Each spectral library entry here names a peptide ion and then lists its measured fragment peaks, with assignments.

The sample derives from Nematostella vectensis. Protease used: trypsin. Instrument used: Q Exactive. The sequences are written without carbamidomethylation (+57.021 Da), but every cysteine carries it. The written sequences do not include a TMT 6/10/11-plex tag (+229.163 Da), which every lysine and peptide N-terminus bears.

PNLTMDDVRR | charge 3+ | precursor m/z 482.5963
100.112 56
101.115 86
102.055 54
104.053 131 imm. M
110.071 240
112.087 111 imm. R-NH3
120.081 101
136.075 130
140.047 266
158.092 75 y1-NH3
175.118 561 y1
176.159 52
230.169 360 whole tag
239.149 59
248.179 62
274.187 89
282.917 236
289.093 78
300.927 60
307.104 127
314.192 54 y2-NH3
337.699 74
343.252 53
376.274 71
413.264 55
430.287 999 y3
441.265 295 b2
526.354 78 a3
545.312 291 y4
554.348 169 b3
626.324 195
635.812 64
655.394 89 b4
774.351 50 y6-NH3
806.462 59
824.424 129
901.461 83 b6
921.476 141
1016.488 156 b7
1287.638 88
Confidence in the match: 0.99

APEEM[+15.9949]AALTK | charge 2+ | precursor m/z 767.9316
140.047 26
176.159 34
188.159 19
227.102 25
273.211 143 a1
301.206 258 b1
356.144 26 internal PEE
376.275 89 y1
459.332 272
477.322 90 y2
499.307 15 a3
527.301 32 b3
581.255 16
585.831 18
590.406 56 y3
628.349 28 a4
656.343 41 b4
661.443 56 y4
700.890 16
713.918 12
726.925 22
732.479 45 y5
739.380 19 b5-CH4SO
760.418 31
810.418 20 b6-CH4SO
815.517 46 y6-CH4SO
881.454 31 b7-CH4SO
944.558 28 y7-CH4SO
994.537 30 b8-CH4SO
1013.526 14
1170.654 183 y9-CH4SO
1234.652 40 y9
1241.692 31
1312.727 48
1313.725 126
1376.739 21
1377.734 44
1384.816 79
1470.852 999
1516.843 18
Confidence in the match: 0.99